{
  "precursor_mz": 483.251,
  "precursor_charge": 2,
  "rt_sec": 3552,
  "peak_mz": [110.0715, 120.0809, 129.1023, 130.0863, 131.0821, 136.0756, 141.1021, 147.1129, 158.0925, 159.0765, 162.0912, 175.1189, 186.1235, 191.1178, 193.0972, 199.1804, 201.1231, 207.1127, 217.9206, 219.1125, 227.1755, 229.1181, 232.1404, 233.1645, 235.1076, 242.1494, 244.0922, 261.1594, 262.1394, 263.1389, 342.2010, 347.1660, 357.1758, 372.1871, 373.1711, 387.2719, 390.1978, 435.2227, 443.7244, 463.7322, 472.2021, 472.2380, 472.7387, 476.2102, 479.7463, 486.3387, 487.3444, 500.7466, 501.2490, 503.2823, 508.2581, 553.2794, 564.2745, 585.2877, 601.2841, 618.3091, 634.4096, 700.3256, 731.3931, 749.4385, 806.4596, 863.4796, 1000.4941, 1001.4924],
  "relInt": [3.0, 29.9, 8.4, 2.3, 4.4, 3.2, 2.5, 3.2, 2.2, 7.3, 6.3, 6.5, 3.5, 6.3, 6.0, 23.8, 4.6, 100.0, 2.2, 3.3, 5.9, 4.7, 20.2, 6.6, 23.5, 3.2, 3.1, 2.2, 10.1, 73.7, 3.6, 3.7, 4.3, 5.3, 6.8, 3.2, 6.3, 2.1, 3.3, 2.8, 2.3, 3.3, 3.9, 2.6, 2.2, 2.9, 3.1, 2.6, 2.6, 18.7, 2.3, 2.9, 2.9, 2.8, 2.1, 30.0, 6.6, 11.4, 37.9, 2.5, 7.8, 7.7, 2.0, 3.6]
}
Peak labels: y1 +K (147.1129), y2 +D (262.1394), y3 +Q (390.1978), y4 +L (503.2823), y5 +D (618.3091), y6 +I (731.3931), b2 +SF (235.1076), y1-18 (129.1023), y1-17 (130.0863), y3-18 (372.1871), y3-17 (373.1711), y5-17 (601.2841), a2 (207.1127), ID-28 internal (201.1231), ID internal (229.1181), FI-28 internal (233.1645), LQ internal (242.1494), QD internal (244.0922), FI internal (261.1594), IDL internal (342.2010), DLQ internal (357.1758), DLQD internal (472.2021), immonium F (120.0809)
Possible peptides:
* SFIDLQDK	99%
Elemental formula: C43H68N10O15
Backbone bonds with an ion: 6 of 7
Precursor neutral mass: 964.487 Da

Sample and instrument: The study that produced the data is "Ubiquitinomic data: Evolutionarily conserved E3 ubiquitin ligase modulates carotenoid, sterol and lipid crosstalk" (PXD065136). Organism of origin: Phaffia rhodozyma. The sample: strain: CBS 6938; genotype: wild type; material: cells; time: 12 h culture; extract: K-ε-GG ubiquitin remnant peptide enrichment. The peptides result from digestion with trypsin. Acquired on Q Exactive HF-X with HCD.